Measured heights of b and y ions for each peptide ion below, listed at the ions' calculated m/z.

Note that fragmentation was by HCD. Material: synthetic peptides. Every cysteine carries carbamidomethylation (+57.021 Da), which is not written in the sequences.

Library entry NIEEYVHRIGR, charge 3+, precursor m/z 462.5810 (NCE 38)
m/z 175.119 intensiteit 21.0 <y1+>
m/z 228.134 intensiteit 8.0 <b2+>
m/z 232.140 intensiteit 10.0 <y2+>
m/z 319.696 intensiteit 21.0 <y5++>
m/z 345.224 intensiteit 23.0 <y3+>
m/z 369.230 intensiteit 21.0 <y6++>
m/z 450.762 intensiteit 51.0 <y7++>
m/z 501.326 intensiteit 4.0 <y4+>
m/z 515.283 intensiteit 66.0 <y8++>
m/z 579.804 intensiteit 100.0 <y9++>
m/z 636.346 intensiteit 8.0 <y10++>
m/z 638.385 intensiteit 7.0 <y5+>
m/z 737.453 intensiteit 3.0 <y6+>
m/z 900.516 intensiteit 2.0 <y7+>

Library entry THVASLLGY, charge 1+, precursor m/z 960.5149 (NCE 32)
m/z 239.114 intensiteit 100.0 <b2+>
m/z 338.182 intensiteit 94.0 <b3+>
m/z 352.187 intensiteit 4.0 <y3+>
m/z 409.219 intensiteit 41.0 <b4+>
m/z 465.271 intensiteit 1.0 <y4+>
m/z 496.251 intensiteit 37.0 <b5+>
m/z 552.303 intensiteit 1.0 <y5+>
m/z 609.336 intensiteit 37.0 <b6+>
m/z 623.340 intensiteit 4.0 <y6+>
m/z 722.420 intensiteit 20.0 <b7+>
m/z 779.441 intensiteit 7.0 <b8+>
m/z 859.467 intensiteit 2.0 <y8+>

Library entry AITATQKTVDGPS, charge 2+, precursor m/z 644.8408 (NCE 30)
m/z 106.050 intensiteit 2.0 <y1+>
m/z 185.128 intensiteit 27.0 <b2+>
m/z 203.103 intensiteit 100.0 <y2+>
m/z 260.124 intensiteit 18.0 <y3+>
m/z 286.176 intensiteit 17.0 <b3+>
m/z 357.213 intensiteit 4.0 <b4+>
m/z 375.151 intensiteit 6.0 <y4+>
m/z 458.261 intensiteit 5.0 <b5+>
m/z 466.738 intensiteit 6.0 <y9++>
m/z 474.219 intensiteit 2.0 <y5+>
m/z 502.256 intensiteit 2.0 <y10++>
m/z 552.780 intensiteit 4.0 <y11++>
m/z 575.267 intensiteit 4.0 <y6+>
m/z 586.320 intensiteit 2.0 <b6+>
m/z 592.320 intensiteit 5.0 <b12++>
m/z 703.362 intensiteit 15.0 <y7+>
m/z 714.414 intensiteit 2.0 <b7+>
m/z 815.462 intensiteit 4.0 <b8+>
m/z 831.421 intensiteit 14.0 <y8+>
m/z 932.468 intensiteit 24.0 <y9+>
m/z 1003.505 intensiteit 14.0 <y10+>
m/z 1029.557 intensiteit 7.0 <b10+>
m/z 1086.579 intensiteit 21.0 <b11+>
m/z 1104.553 intensiteit 21.0 <y11+>

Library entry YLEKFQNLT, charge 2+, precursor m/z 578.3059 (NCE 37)
m/z 120.066 intensiteit 63.0 <y1+>
m/z 233.150 intensiteit 23.0 <y2+>
m/z 277.155 intensiteit 100.0 <b2+>
m/z 405.213 intensiteit 36.0 <b6++>
m/z 406.197 intensiteit 38.0 <b3+>
m/z 462.235 intensiteit 4.0 <b7++>
m/z 475.251 intensiteit 10.0 <y4+>
m/z 534.292 intensiteit 20.0 <b4+>
m/z 681.361 intensiteit 39.0 <b5+>
m/z 750.414 intensiteit 15.0 <y6+>
m/z 809.419 intensiteit 45.0 <b6+>
m/z 879.457 intensiteit 22.0 <y7+>
m/z 923.462 intensiteit 61.0 <b7+>
m/z 992.541 intensiteit 7.0 <y8+>

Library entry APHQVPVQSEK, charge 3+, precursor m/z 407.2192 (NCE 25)
m/z 147.113 intensiteit 9.0 <y1+>
m/z 169.097 intensiteit 3.0 <b2+>
m/z 217.611 intensiteit 5.0 <b4++>
m/z 246.127 intensiteit 4.0 <y4++>
m/z 267.145 intensiteit 12.0 <b5++>
m/z 276.155 intensiteit 4.0 <y2+>
m/z 306.156 intensiteit 4.0 <b3+>
m/z 315.672 intensiteit 100.0 <b6++>
m/z 344.187 intensiteit 75.0 <y6++>
m/z 363.187 intensiteit 28.0 <y3+>
m/z 429.235 intensiteit 2.0 <b8++>
m/z 434.215 intensiteit 21.0 <b4+>
m/z 491.246 intensiteit 64.0 <y4+>
m/z 526.280 intensiteit 5.0 <y9++>
m/z 533.283 intensiteit 52.0 <b5+>
m/z 574.807 intensiteit 13.0 <y10++>
m/z 590.314 intensiteit 25.0 <y5+>
m/z 630.336 intensiteit 4.0 <b6+>
m/z 687.367 intensiteit 57.0 <y6+>
m/z 729.404 intensiteit 5.0 <b7+>
m/z 786.436 intensiteit 1.0 <y7+>
m/z 914.494 intensiteit 2.0 <y8+>

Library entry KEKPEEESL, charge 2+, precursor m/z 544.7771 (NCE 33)
m/z 132.102 intensiteit 55.0 <y1+>
m/z 219.134 intensiteit 100.0 <y2+>
m/z 258.145 intensiteit 15.0 <b2+>
m/z 306.671 intensiteit 1.0 <b5++>
m/z 348.177 intensiteit 3.0 <y3+>
m/z 371.193 intensiteit 6.0 <b6++>
m/z 386.240 intensiteit 32.0 <b3+>
m/z 435.714 intensiteit 20.0 <b7++>
m/z 477.219 intensiteit 3.0 <y4+>
m/z 479.230 intensiteit 40.0 <b8++>
m/z 483.293 intensiteit 2.0 <b4+>
m/z 612.335 intensiteit 15.0 <b5+>
m/z 703.314 intensiteit 38.0 <y6+>
m/z 741.378 intensiteit 25.0 <b6+>
m/z 831.409 intensiteit 20.0 <y7+>
m/z 870.420 intensiteit 49.0 <b7+>
m/z 957.452 intensiteit 26.0 <b8+>
m/z 960.452 intensiteit 20.0 <y8+>

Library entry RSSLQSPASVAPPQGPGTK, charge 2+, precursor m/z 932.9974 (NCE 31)
m/z 147.113 intensiteit 2.9 <y1+>
m/z 248.160 intensiteit 2.9 <y2+>
m/z 402.235 intensiteit 22.9 <y4+>
m/z 459.256 intensiteit 34.3 <y5+>
m/z 572.315 intensiteit 5.7 <b5+>
m/z 659.347 intensiteit 8.6 <b6+>
m/z 684.367 intensiteit 17.1 <y7+>
m/z 781.420 intensiteit 97.1 <y8+>
m/z 827.437 intensiteit 2.9 <b8+>
m/z 852.457 intensiteit 17.1 <y9+>
m/z 914.469 intensiteit 8.6 <b9+>
m/z 1013.537 intensiteit 22.9 <b10+>
m/z 1084.575 intensiteit 100.0 <b11+>
m/z 1181.627 intensiteit 8.6 <b12+>
m/z 1206.648 intensiteit 5.7 <y13+>
m/z 1406.739 intensiteit 20.0 <b14+>
m/z 1463.760 intensiteit 20.0 <b15+>

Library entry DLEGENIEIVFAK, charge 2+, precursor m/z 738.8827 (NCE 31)
m/z 147.113 intensiteit 33.0 <y1+>
m/z 218.150 intensiteit 22.0 <y2+>
m/z 229.118 intensiteit 87.0 <b2+>
m/z 358.161 intensiteit 20.0 <b3+>
m/z 365.218 intensiteit 37.0 <y3+>
m/z 464.287 intensiteit 31.0 <y4+>
m/z 544.225 intensiteit 7.0 <b5+>
m/z 577.371 intensiteit 15.0 <y5+>
m/z 624.827 intensiteit 10.0 <y11++>
m/z 658.268 intensiteit 9.0 <b6+>
m/z 706.413 intensiteit 61.0 <y6+>
m/z 819.497 intensiteit 21.0 <y7+>
m/z 933.540 intensiteit 51.0 <y8+>
m/z 1062.583 intensiteit 25.0 <y9+>
m/z 1119.604 intensiteit 100.0 <y10+>
m/z 1248.647 intensiteit 53.0 <y11+>

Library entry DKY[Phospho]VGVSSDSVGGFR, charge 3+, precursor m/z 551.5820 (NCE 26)
m/z 175.119 intensiteit 4.0 <y1+>
m/z 268.153 intensiteit 4.0 <y5++>
m/z 322.187 intensiteit 1.0 <y2+>
m/z 371.662 intensiteit 4.0 <b6++>
m/z 379.209 intensiteit 11.0 <y3+>
m/z 412.698 intensiteit 2.0 <y8++>
m/z 415.178 intensiteit 10.0 <b7++>
m/z 436.230 intensiteit 100.0 <y4+>
m/z 456.215 intensiteit 2.0 <y9++>
m/z 458.694 intensiteit 1.0 <b8++>
m/z 487.159 intensiteit 4.0 <b3+>
m/z 516.208 intensiteit 9.0 <b9++>
m/z 535.299 intensiteit 24.0 <y5+>
m/z 559.724 intensiteit 13.0 <b10++>
m/z 586.227 intensiteit 11.0 <b4+>
m/z 622.331 intensiteit 33.0 <y6+>
m/z 643.249 intensiteit 14.0 <b5+>
m/z 737.358 intensiteit 19.0 <y7+>
m/z 742.317 intensiteit 34.0 <b6+>
m/z 824.390 intensiteit 13.0 <y8+>
m/z 829.349 intensiteit 8.0 <b7+>
m/z 911.422 intensiteit 12.0 <y9+>
m/z 1031.408 intensiteit 6.0 <b9+>
m/z 1118.440 intensiteit 8.0 <b10+>

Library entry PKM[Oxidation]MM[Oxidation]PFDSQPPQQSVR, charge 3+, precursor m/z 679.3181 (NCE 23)
m/z 406.225 intensiteit 100.0 <y7++>
m/z 448.197 intensiteit 4.1 <b7++>
m/z 505.711 intensiteit 10.2 <b8++>
m/z 549.227 intensiteit 4.1 <b9++>
m/z 613.256 intensiteit 57.1 <b10++>
m/z 651.266 intensiteit 8.2 <b5+>
m/z 661.783 intensiteit 6.1 <b11++>
m/z 693.344 intensiteit 8.2 <y12++>
m/z 714.389 intensiteit 18.4 <y6+>
m/z 811.442 intensiteit 79.6 <y7+>
m/z 1010.414 intensiteit 4.1 <b8+>
m/z 1026.533 intensiteit 4.1 <y9+>
m/z 1225.505 intensiteit 20.4 <b10+>